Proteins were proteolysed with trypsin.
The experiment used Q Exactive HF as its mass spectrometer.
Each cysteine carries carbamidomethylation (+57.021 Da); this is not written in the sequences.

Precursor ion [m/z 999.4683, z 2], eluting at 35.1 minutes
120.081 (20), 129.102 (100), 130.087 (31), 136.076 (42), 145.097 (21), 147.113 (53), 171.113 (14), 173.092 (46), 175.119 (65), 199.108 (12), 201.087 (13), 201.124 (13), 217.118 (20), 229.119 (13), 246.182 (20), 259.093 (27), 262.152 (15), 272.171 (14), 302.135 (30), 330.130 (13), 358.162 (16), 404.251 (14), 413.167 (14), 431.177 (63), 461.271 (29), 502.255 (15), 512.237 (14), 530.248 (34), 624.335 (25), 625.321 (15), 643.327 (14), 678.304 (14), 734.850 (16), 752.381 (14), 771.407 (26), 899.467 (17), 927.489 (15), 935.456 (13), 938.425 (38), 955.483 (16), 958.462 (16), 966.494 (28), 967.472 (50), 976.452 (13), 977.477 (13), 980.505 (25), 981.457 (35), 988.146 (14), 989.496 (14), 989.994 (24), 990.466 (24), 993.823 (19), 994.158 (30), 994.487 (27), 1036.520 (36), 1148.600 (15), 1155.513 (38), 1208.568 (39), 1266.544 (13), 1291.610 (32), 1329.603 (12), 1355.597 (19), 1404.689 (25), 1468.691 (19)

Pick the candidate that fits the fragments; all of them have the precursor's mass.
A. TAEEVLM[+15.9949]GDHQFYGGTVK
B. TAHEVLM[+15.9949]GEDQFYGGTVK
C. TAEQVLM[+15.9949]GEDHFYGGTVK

TAEEVLM[+15.9949]GDHQFYGGTVK, choice A. Compare the matched b and y ions: 18 for A, 8 for B and 8 for C.

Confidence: near certain, 99%
Explained peaks: {"120.081": "imm(F)", "129.102": "y1-H2O", "130.087": "y1-NH3", "136.076": "imm(Y)", "145.097": "a2", "147.113": "y1", "173.092": "b2", "201.087": "int(AE)", "201.124": "int(TV)", "229.119": "int(EV)", "246.182": "y2", "259.093": "int(EE)", "302.135": "b3", "330.130": "int(AEE)", "358.162": "int(EEV)", "404.251": "y4", "413.167": "b4-H2O", "431.177": "b4", "461.271": "y5", "502.255": "a5", "512.237": "b5-H2O", "530.248": "b5", "624.335": "y6", "625.321": "b6-H2O", "643.327": "b6", "678.304": "y12++", "734.850": "y13++", "771.407": "y7", "899.467": "y8", "967.472": "parent-CH4SO++", "990.466": "parent-H2O++", "1036.520": "y9", "1208.568": "y11", "1291.610": "y12-CH4SO", "1355.597": "y12", "1404.689": "y13-CH4SO", "1468.691": "y13"}